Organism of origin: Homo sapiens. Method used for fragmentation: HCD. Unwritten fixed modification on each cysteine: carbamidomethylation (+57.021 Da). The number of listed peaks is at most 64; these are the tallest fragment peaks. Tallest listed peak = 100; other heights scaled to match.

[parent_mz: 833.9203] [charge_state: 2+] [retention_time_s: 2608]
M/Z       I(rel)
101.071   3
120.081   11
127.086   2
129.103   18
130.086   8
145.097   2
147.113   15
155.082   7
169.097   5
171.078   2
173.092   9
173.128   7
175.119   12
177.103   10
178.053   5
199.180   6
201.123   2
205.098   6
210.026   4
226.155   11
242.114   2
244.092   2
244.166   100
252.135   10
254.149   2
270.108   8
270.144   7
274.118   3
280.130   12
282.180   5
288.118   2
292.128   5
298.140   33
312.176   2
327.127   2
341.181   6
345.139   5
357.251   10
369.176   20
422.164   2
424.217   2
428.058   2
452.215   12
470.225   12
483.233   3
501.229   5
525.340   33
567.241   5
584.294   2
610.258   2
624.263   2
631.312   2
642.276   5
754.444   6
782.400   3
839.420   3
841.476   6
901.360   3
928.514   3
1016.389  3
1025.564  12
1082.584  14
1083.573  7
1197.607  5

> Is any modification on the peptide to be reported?
Yes. Modification list: cyclisation to pyroglutamate on the N-terminus.

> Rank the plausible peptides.
- (pyro)-QSVATDGPSSTQPALPK (confidence 0.99)

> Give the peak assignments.
- 101.071: immonium Q
- 127.086: int GP-CO
- 129.103: y1-H2O
- 130.086: y1-NH3
- 145.097: int AT-CO
- 147.113: y1
- 155.082: int GP
- 169.097: int PA
- 171.078: a2
- 173.092: int AT
- 226.155: y2-H2O
- 242.114: int GPS
- 244.166: y2
- 270.108: int DGP
- 270.144: a3
- 280.130: b3-H2O
- 282.180: int PAL
- 288.118: int ATD
- 298.140: b3
- 341.181: a4
- 345.139: int ATDG
- 357.251: y3
- 369.176: b4
- 452.215: b5-H2O
- 470.225: b5
- 501.229: int PSSTQ
- 525.340: y5
- 567.241: b6-H2O
- 624.263: b7-H2O
- 642.276: b7
- 754.444: y7
- 841.476: y8
- 928.514: y9
- 1025.564: y10
- 1082.584: y11
- 1197.607: y12

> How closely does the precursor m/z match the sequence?
The theoretical value, m/z 833.9178, yields a relative error of +3.0 ppm.